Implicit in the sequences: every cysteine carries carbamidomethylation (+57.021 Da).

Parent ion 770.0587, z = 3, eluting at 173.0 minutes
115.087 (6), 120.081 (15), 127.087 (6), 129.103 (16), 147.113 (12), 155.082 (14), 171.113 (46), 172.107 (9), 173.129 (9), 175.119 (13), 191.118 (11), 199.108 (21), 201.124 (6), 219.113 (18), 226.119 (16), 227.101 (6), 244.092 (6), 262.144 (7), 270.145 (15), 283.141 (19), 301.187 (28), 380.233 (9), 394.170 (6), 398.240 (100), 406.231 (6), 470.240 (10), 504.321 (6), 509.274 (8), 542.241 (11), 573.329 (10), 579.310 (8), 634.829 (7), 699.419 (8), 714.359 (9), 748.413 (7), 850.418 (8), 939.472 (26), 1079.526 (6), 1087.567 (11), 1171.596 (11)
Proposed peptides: {"TPPQRPAPQGGPGQPQGMQPPGK": 0.90}
Modified residues: none
Monoisotopic mass: 2307.1542 Da
Error: +0.0 ppm
Explained intensity: 65%
Observed mass: 2307.154 Da
Order not fixed by the main ion series: T1-P2, P3-A7, P8-G11, P12-Q14, P15-Q16, G17-Q19, P21-G22
Labelled peaks:
* 147.113 = y(1)
* 301.187 = y(3)
* 398.240 = y(4)
* 714.359 = y(7)
* 939.472 = y(9)
* 470.240 = y(9)^2
* 199.108 = b(2)
* 748.413 = b(7)
* 1087.567 = b(11)
* 129.103 = y(1)-H2O
* 380.233 = y(4)-H2O
* 509.274 = y(5)-NH3
* 171.113 = a(2)
* 127.087 = int GP-CO
* 155.082 = int GP
* 226.119 = int PQ
* 283.141 = int PQG
* 542.241 = int PQGMQ

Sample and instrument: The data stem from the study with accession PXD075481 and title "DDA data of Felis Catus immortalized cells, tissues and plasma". The specimen is from Felis catus. Experimental condition: material: brain tissue; health: healthy. The proteins underwent trypsin digestion. The instrument in this experiment was Q Exactive HF; ions were fragmented by HCD.